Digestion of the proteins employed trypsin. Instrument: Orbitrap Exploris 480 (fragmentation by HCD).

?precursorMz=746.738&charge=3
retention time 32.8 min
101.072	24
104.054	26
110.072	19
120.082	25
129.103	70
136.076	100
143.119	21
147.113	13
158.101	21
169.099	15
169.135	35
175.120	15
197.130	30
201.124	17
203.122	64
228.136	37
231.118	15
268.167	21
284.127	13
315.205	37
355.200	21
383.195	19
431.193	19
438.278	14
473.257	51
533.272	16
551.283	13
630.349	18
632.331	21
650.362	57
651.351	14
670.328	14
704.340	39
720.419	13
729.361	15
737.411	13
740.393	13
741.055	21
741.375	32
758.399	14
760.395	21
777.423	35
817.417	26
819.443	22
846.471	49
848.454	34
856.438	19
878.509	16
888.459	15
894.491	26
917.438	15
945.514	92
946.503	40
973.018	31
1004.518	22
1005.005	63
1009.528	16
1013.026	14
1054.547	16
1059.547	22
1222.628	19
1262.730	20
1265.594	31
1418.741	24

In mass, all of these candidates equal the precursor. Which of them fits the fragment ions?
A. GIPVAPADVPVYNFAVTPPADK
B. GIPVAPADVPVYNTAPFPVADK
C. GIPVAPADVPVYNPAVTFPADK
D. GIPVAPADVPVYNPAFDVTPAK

D
A count of matched b and y ions gives 8 for A, 8 for B, 10 for C and 12 for D.

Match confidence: 99%
Annotation: 120.082: immonium F | 129.103: y1-H2O+ | 136.076: immonium Y | 143.119: a2+ | 147.113: y1+ | 201.124: y2-NH3+ | 268.167: b3+ | 284.127: int. PAD | 315.205: y3+ | 383.195: int. PADV | 431.193: int. PAFD | 438.278: b5+ | 473.257: y9++ | 551.283: int. PVAPAD | 630.349: y6+ | 741.055: prec-NH3+++ | 760.395: y7-NH3+ | 777.423: y7+ | 848.454: y8+ | 945.514: y9+ | 1059.547: y10+ | 1222.628: y11+ | 1418.741: y13+